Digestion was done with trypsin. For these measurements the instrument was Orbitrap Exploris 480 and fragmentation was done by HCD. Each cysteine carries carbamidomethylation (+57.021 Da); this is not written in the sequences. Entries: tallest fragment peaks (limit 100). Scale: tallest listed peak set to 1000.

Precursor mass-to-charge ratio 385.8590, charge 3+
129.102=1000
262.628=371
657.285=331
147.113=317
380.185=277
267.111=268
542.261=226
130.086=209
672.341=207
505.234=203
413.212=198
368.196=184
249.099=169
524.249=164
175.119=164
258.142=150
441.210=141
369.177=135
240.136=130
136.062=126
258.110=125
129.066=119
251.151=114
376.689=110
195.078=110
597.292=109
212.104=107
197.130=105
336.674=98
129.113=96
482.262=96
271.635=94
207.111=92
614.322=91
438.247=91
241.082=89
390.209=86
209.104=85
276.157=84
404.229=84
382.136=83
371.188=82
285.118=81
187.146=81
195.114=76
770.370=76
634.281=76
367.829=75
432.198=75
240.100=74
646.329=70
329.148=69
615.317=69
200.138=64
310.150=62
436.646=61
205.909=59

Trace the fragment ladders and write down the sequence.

Precursor neutral mass is 1154.555 Da (m/z 385.8590, charge state 3+).

y fragments, read from the C-terminus, starting with one water and one proton (19.018):
y1 147.113: +128.095 = K
y2 276.157: +129.044 = E
y3 413.212: +137.055 = H
y4 542.261: +129.049 = E
y5 657.285: +115.024 = D
y6 770.370: +113.085 = L/I
From the end of the y ladder to the whole peptide (MH+): 385.19 = a stretch of undetermined residues

Result: [385.19 Da]LDEHEK, incomplete where a mass is shown. I and L are not distinguished.

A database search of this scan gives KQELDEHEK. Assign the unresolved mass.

Gap 385.19 -> KQE (385.196)
Whole peptide: calculated 1154.557 Da, measured 1154.555.

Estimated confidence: 99%
Annotation: y1-H2O 129.102, y1-NH3 130.086, y1 147.113, y3(2+) 207.111, int. QE-H2O 240.100, b2-NH3 240.136, int. EH-H2O 249.099, int. QE 258.110, y2-H2O 258.142, y4-H2O(2+) 262.628, int. EH 267.111, y4(2+) 271.635, y2 276.157, y5(2+) 329.148, b3-H2O 368.196, b3-NH3 369.177, y6-H2O(2+) 376.689, precursor-NH3(3+) 380.185, int. DEH 382.136, y3 413.212, b7-NH3(2+) 432.198, y7-H2O(2+) 441.210, b4-NH3 482.262, b8(2+) 505.234, y4-H2O 524.249, y4 542.261, b5-NH3 597.292, b5 614.322, y5 657.285, y6 770.370